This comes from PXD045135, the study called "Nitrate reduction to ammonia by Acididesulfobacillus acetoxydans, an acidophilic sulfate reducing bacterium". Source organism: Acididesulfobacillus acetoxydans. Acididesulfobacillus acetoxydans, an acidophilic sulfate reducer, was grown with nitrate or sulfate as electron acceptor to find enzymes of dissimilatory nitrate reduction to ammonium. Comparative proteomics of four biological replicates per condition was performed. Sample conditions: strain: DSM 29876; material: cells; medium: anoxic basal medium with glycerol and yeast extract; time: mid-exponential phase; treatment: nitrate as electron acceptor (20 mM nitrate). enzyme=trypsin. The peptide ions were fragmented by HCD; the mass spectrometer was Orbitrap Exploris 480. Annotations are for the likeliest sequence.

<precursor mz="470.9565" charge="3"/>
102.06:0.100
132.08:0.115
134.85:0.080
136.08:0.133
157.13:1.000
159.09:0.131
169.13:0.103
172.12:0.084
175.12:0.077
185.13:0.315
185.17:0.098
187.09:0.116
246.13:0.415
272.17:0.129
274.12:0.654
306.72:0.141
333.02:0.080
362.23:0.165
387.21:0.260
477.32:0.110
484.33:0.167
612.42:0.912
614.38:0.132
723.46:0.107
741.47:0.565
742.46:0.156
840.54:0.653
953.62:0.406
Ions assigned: 612.42 (y(5)); 306.72 (y(5)^2); 741.47 (y(6) +E); 840.54 (y(7) +V); 953.62 (y(8) +L); 477.32 (y(8)^2); 185.13 (b(2) +AL); 723.46 (y(6)-H2O); 362.23 (y(6)-H2O^2); 157.13 (a(2)); 246.13 (int SW-CO); 274.12 (int SW); 387.21 (int LSW); 102.06 (immonium E); 159.09 (immonium W)
Candidate: ALSWLVEPVLRK
Confidence: 90%
Theoretical neutral mass: 1409.8395 Da
Mass error: +5.8 ppm
Explained intensity: 80%
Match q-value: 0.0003
Source protein: Xanthine and CO dehydrogenases maturation factor, XdhC/CoxF (DEACI_2474, A0A8S0Y391)
Species: Acididesulfobacillus acetoxydans
Order not shown by the fragments: A1-L2, S3-W4, P8-K12